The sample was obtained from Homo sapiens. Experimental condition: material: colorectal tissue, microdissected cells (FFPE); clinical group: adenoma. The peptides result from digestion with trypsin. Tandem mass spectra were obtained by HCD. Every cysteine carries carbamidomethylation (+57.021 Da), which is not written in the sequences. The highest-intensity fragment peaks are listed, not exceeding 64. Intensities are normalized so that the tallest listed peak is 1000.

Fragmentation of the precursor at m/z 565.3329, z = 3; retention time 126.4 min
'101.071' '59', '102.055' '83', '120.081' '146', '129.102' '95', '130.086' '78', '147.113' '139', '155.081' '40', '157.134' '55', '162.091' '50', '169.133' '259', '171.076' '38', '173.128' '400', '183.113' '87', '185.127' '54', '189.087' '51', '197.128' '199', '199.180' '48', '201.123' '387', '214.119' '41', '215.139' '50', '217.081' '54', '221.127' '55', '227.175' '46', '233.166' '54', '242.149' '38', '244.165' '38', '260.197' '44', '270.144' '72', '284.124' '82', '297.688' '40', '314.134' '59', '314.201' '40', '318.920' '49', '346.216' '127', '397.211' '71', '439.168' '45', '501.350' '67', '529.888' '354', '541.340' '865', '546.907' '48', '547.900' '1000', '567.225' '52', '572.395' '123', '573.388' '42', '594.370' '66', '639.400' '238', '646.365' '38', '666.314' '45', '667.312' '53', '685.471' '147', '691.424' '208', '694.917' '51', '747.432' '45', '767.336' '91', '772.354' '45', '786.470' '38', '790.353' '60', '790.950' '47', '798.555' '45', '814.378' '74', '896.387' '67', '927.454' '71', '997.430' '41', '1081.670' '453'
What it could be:
* ISSEPVPGEIIAVRVK - 99%
Formula: C76H132N20O23
Monoisotopic mass: 1692.9774 Da
Error: -0.3 ppm
Matched intensity: 56%
Bonds covered: 8 of 15
Species: Homo sapiens
Peaks accounted for: y1 +K at 147.113, y4 +VRV at 501.350, y6 +IA at 685.471, y7 +I at 798.555, y10 +PGE at 1081.670, y10^2+ at 541.340, y12^2+ +PV at 639.400, y14^2+ +SE at 747.432, y15^2+ +S at 790.950, b2 +IS at 201.123, y1-H2O at 129.102, y1-NH3 at 130.086, y13-H2O^2+ at 694.917, b2-H2O at 183.113, b3-H2O at 270.144, a2 at 173.128, int PG at 155.081, int IA-CO at 157.134, int PV-CO at 169.133, int IA at 185.127, int SE-CO at 189.087, int PV at 197.128, int II-CO at 199.180, int SE at 217.081, int II at 227.175, int PGE at 284.124, int SEP at 314.134, int PGEI at 397.211, imm E at 102.055